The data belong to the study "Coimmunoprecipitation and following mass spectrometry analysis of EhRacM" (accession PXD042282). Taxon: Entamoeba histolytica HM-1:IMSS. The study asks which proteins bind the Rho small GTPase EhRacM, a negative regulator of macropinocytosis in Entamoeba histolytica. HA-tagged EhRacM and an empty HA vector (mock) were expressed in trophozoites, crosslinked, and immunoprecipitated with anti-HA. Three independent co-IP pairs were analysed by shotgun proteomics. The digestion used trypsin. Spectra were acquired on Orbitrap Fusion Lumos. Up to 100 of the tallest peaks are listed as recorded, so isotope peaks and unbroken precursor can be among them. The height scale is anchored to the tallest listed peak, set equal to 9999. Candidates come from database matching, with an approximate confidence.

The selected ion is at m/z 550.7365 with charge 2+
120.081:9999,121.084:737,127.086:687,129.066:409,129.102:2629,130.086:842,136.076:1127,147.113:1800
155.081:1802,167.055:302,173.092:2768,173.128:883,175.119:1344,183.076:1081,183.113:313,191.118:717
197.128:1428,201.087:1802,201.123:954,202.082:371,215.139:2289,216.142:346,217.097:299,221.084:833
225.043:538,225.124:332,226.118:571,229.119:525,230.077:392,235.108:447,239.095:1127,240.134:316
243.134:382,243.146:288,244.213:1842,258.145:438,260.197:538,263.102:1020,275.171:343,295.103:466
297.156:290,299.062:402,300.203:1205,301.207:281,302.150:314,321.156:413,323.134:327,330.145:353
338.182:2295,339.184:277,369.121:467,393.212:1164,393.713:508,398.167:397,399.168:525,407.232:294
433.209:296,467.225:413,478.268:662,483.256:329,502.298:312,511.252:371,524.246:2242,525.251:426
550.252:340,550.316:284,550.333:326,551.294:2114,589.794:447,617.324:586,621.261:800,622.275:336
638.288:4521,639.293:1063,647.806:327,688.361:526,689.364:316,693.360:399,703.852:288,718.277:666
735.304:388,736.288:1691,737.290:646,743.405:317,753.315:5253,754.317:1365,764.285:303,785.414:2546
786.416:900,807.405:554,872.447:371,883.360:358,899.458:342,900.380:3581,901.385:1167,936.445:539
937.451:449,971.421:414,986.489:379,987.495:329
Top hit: EAFDNGEYR
Estimated probability: 99%
Formula: C47H65N13O18
Calculated monoisotopic mass: 1099.4571 Da
Mass error: +1.3 ppm
Organism: Entamoeba histolytica
What each peak is: 175.119 = y1 +R; 338.182 = y2 +Y; 467.225 = y3 +E; 524.246 = y4 +G; 638.288 = y5 +N; 753.315 = y6 +D; 900.380 = y7 +F; 971.421 = y8 +A; 201.087 = b2 +EA; 321.156 = y2-NH3; 621.261 = y5-NH3; 735.304 = y6-H2O; 736.288 = y6-NH3; 883.360 = y7-NH3; 183.076 = b2-H2O; 330.145 = b3-H2O; 173.092 = a2; 202.082 = DN-CO internal; 230.077 = DN internal; 235.108 = FD-CO internal; 263.102 = FD internal; 120.081 = F immonium; 136.076 = Y immonium; 121.084 = F immonium isotope; 339.184 = y2 isotope; 525.251 = y4 isotope; 639.293 = y5 isotope; 737.290 = y6-NH3 isotope; 754.317 = y6 isotope; 901.385 = y7 isotope
Likely also present: LSNPADNIQK (2+), giving 147.113 = y1; 201.123 = b2; 275.171 = y2; 483.256 = b5; 502.298 = y4; 617.324 = y5; 688.361 = y6; 785.414 = y7; 899.458 = y8; 986.489 = y9